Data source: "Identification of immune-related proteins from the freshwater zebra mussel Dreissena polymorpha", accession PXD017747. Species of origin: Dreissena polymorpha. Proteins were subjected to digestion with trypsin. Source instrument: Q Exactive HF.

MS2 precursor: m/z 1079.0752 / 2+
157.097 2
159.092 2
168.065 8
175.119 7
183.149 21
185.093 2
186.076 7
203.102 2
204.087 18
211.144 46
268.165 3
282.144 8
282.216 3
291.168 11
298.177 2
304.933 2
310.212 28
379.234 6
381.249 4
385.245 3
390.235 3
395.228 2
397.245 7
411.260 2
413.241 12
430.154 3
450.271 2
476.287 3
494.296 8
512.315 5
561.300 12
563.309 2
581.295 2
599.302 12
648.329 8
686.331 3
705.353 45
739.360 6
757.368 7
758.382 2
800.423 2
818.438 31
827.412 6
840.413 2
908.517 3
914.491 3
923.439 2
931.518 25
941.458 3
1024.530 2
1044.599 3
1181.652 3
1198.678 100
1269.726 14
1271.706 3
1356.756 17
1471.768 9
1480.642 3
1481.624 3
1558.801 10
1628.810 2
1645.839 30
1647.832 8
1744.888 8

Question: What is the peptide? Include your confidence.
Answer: TTPLVSSDSAPGIIIGSGNVGSK (confident, 99%)

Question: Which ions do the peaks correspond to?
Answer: 157.097 = int(VG); 183.149 = int(PL-CO); 185.093 = b(2)-H2O; 203.102 = b(2); 211.144 = int(PL); 268.165 = int(PGI); 282.144 = b(3)-H2O; 291.168 = y(3); 310.212 = int(PLV); 381.249 = int(PGII); 385.245 = a(4); 390.235 = y(4); 395.228 = b(4)-H2O; 397.245 = int(PLVS); 411.260 = int(TPLV); 413.241 = b(4); 494.296 = b(5)-H2O; 512.315 = b(5); 561.300 = y(6); 599.302 = int(PLVSSD); 648.329 = y(7); 705.353 = y(8); 800.423 = y(9)-H2O; 818.438 = y(9); 914.491 = y(10)-NH3; 931.518 = y(10); 941.458 = b(10)-H2O; 1044.599 = y(11); 1181.652 = y(13)-NH3; 1198.678 = y(13); 1269.726 = y(14); 1356.756 = y(15); 1471.768 = y(16); 1558.801 = y(17); 1628.810 = y(18)-NH3; 1645.839 = y(18); 1744.888 = y(19)

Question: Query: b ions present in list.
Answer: b2, b4 and b5.

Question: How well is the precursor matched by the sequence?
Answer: The calculated value is m/z 1079.0735, and the resulting error is +1.6 ppm.

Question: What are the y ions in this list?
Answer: y3, y4, y6, y7, y8, y9, y10, y11, y13, y14, y15, y16, y17, y18 and y19.

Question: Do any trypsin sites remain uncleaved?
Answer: The peptide contains none.